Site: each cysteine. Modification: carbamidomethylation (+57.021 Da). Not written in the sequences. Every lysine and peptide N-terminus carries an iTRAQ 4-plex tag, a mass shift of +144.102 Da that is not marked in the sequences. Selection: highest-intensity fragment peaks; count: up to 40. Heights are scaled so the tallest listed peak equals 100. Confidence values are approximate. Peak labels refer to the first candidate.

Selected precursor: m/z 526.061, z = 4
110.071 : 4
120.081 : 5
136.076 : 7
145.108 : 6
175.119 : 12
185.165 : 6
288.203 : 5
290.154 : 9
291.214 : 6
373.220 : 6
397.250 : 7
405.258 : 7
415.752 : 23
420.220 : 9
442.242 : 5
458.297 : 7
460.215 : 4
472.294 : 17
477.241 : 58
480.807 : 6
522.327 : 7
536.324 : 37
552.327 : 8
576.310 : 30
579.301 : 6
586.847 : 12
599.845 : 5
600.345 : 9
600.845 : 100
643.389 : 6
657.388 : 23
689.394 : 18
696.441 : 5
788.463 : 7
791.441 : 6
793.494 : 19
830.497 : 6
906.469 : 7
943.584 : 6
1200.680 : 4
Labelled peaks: whole tag (145.108), y1 (175.119), b2 (373.220), b5++ (415.752), y4 (420.220), y5-NH3 (460.215), b6++ (472.294), y5 (477.241), b7++ (536.324), y6 (576.310), b8++ (600.845), b9++ (657.388), y7 (689.394), y8 (788.463), b5 (830.497), b6 (943.584), b8 (1200.680)
Rank 1: LDKGQIQEIVLVGGSTR - high, 99%
Modifications: only the fixed ones
Molecular formula: C86[13C]6H161N25[15N]2O28
Monoisotopic mass: 2100.2146 Da
Intensity explained: 69%
Cleavages seen: 11 of 16
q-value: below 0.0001
Neutral mass: 2100.215 Da
Order not shown by the fragments: L1-D2, K3-Q5, G14-T16

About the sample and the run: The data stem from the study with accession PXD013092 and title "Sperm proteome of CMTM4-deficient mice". Sample species: Mus musculus. Conditions of this sample: material: sperm; itraq mix: Cmtm4 knockout and wild type. Proteolysis: trypsin. The mass spectrometer was Q Exactive.